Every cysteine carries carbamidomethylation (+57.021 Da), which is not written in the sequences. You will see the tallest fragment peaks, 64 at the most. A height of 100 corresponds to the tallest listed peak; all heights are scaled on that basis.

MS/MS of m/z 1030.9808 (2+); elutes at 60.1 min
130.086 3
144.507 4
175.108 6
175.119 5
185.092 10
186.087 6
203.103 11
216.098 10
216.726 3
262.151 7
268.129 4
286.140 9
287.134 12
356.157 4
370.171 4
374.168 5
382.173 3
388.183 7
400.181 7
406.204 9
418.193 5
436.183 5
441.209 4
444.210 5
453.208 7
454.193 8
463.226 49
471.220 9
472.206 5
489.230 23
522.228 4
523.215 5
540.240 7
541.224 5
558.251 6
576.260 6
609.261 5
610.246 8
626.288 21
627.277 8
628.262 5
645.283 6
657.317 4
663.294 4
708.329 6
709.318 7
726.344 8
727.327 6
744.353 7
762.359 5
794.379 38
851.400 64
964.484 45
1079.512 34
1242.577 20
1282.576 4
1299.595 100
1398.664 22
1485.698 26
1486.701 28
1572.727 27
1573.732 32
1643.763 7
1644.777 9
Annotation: 175.12 is y1, 262.15 is y2, 406.20 is y4, 463.23 is y5, 626.29 is y6, 794.38 is y8, 851.40 is y9, 964.48 is y10, 1079.51 is y11, 1242.58 is y12, 1299.60 is y13, 1398.66 is y14, 1485.70 is y15, 1572.73 is y16, 1643.76 is y17, 203.10 is b2, 418.19 is b4, 489.23 is b5, 576.26 is b6, 663.29 is b7, 762.36 is b8, 609.26 is y6-17, 1282.58 is y13-17, 185.09 is b2-18, 286.14 is b3-18, 400.18 is b4-18, 471.22 is b5-18, 472.21 is b5-17, 558.25 is b6-18, 645.28 is b7-18, 744.35 is b8-18, 175.11 is a2, 186.09 is NA internal, 216.10 is TN internal, 287.13 is TNA internal, 374.17 is TNAS internal, 388.18 is TTNA internal, 1486.70 is y15 M+1, 1573.73 is y16 M+1, 1644.78 is y17 M+1
Call: TTTNASSVGYDLGPAYGGSSR, probability 99%
Mods: none
Calculated mass: 2059.9447 Da
Error: +1.1 ppm
Share of listed intensity explained: 85%
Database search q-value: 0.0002
Taxon: Phaffia rhodozyma
Observed mass: 2059.947 Da

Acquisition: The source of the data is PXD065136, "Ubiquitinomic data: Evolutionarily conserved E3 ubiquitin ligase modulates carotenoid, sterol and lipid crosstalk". Sample source (organism): Phaffia rhodozyma. Sample details: strain: CBS 6938; material: cells; time: 12 h culture; extract: K-ε-GG ubiquitin remnant peptide enrichment. Proteolysis was carried out with trypsin. Recorded with HCD fragmentation (instrument: Q Exactive HF-X).